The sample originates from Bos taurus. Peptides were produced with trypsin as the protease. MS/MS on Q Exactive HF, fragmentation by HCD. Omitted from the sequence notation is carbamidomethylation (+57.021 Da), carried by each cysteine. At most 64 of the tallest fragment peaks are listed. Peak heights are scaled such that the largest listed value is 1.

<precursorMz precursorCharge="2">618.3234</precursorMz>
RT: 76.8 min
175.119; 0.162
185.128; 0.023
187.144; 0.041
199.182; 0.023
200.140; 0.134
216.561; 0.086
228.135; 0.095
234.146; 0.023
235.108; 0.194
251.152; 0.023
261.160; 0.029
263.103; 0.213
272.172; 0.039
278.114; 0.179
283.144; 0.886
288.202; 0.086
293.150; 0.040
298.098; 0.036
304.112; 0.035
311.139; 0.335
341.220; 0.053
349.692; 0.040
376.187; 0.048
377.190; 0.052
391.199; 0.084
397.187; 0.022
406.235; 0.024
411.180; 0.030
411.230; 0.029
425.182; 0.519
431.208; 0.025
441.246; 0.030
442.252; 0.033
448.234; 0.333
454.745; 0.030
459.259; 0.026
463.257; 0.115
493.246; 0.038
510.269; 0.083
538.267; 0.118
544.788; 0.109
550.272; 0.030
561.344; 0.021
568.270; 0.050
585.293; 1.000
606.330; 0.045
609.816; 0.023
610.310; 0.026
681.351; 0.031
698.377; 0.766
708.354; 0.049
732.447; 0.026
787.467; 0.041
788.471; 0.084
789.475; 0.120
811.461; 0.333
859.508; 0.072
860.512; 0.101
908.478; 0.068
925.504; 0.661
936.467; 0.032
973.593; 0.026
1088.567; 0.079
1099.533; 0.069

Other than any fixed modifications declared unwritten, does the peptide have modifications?
No.

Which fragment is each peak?
175.119 = y1, 200.140 = int NL-CO, 228.135 = int NL, 251.152 = int LH, 278.114 = int YN, 283.144 = a2, 288.202 = y2, 293.150 = y4++, 298.098 = int HC, 311.139 = b2, 341.220 = int NLL, 349.692 = y5++, 391.199 = int YNL, 397.187 = a3, 406.235 = y6++, 411.180 = int LHC, 425.182 = b3, 431.208 = y3-NH3, 448.234 = y3, 454.745 = y7-NH3++, 463.257 = y7++, 510.269 = a4, 538.267 = b4, 544.788 = y8++, 568.270 = y4-NH3, 585.293 = y4, 681.351 = y5-NH3, 698.377 = y5, 811.461 = y6, 908.478 = y7-NH3, 925.504 = y7, 1088.567 = y8

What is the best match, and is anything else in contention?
{"FYNLLHCLR": "99%"}